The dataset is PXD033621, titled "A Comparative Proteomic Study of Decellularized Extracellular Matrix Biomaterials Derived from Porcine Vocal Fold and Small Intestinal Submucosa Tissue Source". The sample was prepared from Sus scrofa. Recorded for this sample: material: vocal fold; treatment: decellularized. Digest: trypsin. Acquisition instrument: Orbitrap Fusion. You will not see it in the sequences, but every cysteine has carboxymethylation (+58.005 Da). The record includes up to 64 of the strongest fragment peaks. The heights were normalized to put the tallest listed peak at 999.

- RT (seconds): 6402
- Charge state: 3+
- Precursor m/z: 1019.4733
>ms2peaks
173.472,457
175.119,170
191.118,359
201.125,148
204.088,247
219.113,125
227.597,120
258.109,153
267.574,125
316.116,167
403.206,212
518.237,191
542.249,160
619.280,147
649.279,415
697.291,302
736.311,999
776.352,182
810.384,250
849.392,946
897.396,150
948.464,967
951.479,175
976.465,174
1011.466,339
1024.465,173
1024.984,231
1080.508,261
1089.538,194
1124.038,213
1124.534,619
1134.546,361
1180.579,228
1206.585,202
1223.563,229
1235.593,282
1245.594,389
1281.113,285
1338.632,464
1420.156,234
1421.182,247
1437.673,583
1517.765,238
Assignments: 736.31 = y6, 948.46 = y8, 849.39 = y7, 1437.67 = y13, 649.28 = y5, 1134.55 = y10, 191.12 = a2, 697.29 = b6, 1235.59 = y11, 810.38 = b14^2, 1180.58 = y21^2, 1124.04 = y20^2, 403.21 = y3, 518.24 = y4, 1024.47 = y18^2, 175.12 = y1, 316.12 = int(DAE), 201.13 = int(IS), 219.11 = b2
Candidates, best first:
#1 AFYDAELAQMQTHISDTSVVLSMDNNR (99%)
PTMs: none
Observed mass: 3055.398 Da